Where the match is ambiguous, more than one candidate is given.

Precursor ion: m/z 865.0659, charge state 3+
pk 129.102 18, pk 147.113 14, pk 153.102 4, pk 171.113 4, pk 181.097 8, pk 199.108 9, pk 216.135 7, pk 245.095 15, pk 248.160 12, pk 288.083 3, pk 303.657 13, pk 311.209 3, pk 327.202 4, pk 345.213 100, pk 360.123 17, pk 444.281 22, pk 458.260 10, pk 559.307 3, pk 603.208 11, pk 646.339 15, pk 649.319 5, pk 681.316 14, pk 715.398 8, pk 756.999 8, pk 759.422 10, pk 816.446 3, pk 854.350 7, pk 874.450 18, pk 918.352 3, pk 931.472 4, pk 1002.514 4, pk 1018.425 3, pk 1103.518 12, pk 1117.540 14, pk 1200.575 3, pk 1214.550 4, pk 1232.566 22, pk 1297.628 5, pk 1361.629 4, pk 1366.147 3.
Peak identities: y1 (147.113), y2 (248.160), y3 (345.213), y4 (444.281), y5 (559.307), y6 (646.339), y7 (759.422), y8 (874.450), y9 (1002.514), y10 (1117.540), y12 (1361.629), y12²⁺ (681.316), b2 (216.135), b4 (458.260), b7 (715.398), b8 (816.446), b9 (931.472), b11 (1103.518), b12 (1232.566), y1-H2O (129.102), y3-H2O (327.202), y11-CH4SO (1200.575), y12-CH4SO (1297.628), y12-CH4SO²⁺ (649.319), b2-NH3 (199.108), b3-H2O (311.209), b12-H2O (1214.550), int. GL (171.113), int. PM[Oxidation] (245.095), int. N[Deamidated]GD (288.083), int. PM[Oxidation]D (360.123), int. PM[Oxidation]DQD (603.208)
Suggested sequence: SKLESGLTN[Deamidated]GDEPM[Oxidation]DQDLSDVPTK
How sure: 95%
Modified residues: deamidation on N9 and oxidation on M14
Chemical formula: C106H173N27O46S
Intensity explained: 89%
Observed mass: 2592.176 Da
Residues the ladder does not order: S1-K2, L3-E4, S5-L7, G10-D11, P13-M14

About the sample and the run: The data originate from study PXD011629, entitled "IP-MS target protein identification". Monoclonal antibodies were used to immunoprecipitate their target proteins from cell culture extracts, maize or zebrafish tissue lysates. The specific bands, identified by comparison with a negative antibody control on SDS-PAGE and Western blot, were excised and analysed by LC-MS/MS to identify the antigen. Experimental condition: material: SDS-PAGE gel band of immunoprecipitate; treatment: immunoprecipitation with monoclonal antibody; extract: antibody pull-down, in-gel digest. The peptides come from proteins digested with trypsin. Fragmentation: HCD.